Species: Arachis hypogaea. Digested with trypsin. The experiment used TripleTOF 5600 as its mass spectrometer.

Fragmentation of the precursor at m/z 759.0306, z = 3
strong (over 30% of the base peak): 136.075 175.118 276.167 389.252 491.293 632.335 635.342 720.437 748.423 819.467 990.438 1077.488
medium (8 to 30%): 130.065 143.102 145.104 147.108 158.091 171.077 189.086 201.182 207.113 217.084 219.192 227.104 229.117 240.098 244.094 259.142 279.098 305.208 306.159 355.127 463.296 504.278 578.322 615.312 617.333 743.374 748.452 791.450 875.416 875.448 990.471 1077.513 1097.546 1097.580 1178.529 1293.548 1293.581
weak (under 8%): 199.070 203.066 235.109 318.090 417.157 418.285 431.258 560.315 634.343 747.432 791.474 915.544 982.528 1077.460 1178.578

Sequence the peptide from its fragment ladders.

The 3+ precursor ion, m/z 759.0306, has neutral mass 2274.070 Da.

y ladder (C-terminus first), start = water + proton (19.018):
y1 175.118: +156.100 = R
y2 276.167: +101.049 = T
y3 389.252: +113.085 = L/I
y4 504.278: +115.026 = D
y5 632.335: +128.057 = Q
y7 875.416: +243.081 = a gap that fits D + Q, or E + N, or G + W (order open)
y8 990.438: +115.022 = D
y9 1077.488: +87.050 = S
y10 1178.529: +101.041 = T
y11 1293.548: +115.019 = D
Step from the last y ion to MH+: 981.53 = a gap, not read here

b-ion series, N-terminus onward, starting at 1.007 (a proton):
b1 491.293: +490.286 = W with the terminal +304.21
b2 578.322: +87.029 = S
b3 635.342: +57.020 = G
b4 748.423: +113.081 = L/I
b5 819.467: +71.044 = A
b6 982.528: +163.061 = Y
b7 1097.546: +115.018 = D

Result: [iTRAQ8plex]-WSGLAYDTSD<gap 243.081>QDLTR, incomplete where a mass is shown. Each L may be isoleucine.

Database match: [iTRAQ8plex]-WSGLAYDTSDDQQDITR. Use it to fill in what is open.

243.081: DQ, 243.086 by calculation
The peptide's calculated mass is 2274.071 Da.

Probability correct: 99%
Marked peaks: 635.342 b_3+, 136.075 immonium Y, 819.467 b_5+, 748.423 b_4+, 389.252 y_3+, 720.437 a_4+, 491.293 b_1+, 175.118 y_1+, 990.438 y_8+, 632.335 y_5+, 1077.488 y_9+, 276.167 y_2+, 875.416 y_7+, 504.278 y_4+, 1178.529 y_10+, 743.374 y_6-NH3+, 617.333 b_3-H2O+, 207.113 int(AY-CO), 463.296 a_1+, 279.098 int(YD), 244.094 int(DQ), 578.322 b_2+, 1293.548 y_11+, 259.142 y_2-NH3+, 1097.546 b_7+, 171.077 int(TS-H2O), 189.086 int(TS), 158.091 y_1-NH3+, 615.312 y_5-NH3+, 229.117 int(DI), 235.109 int(AY), 318.090 int(SDD), 560.315 b_2-H2O+, 982.528 b_6+, 203.066 int(SD), 791.474 a_5+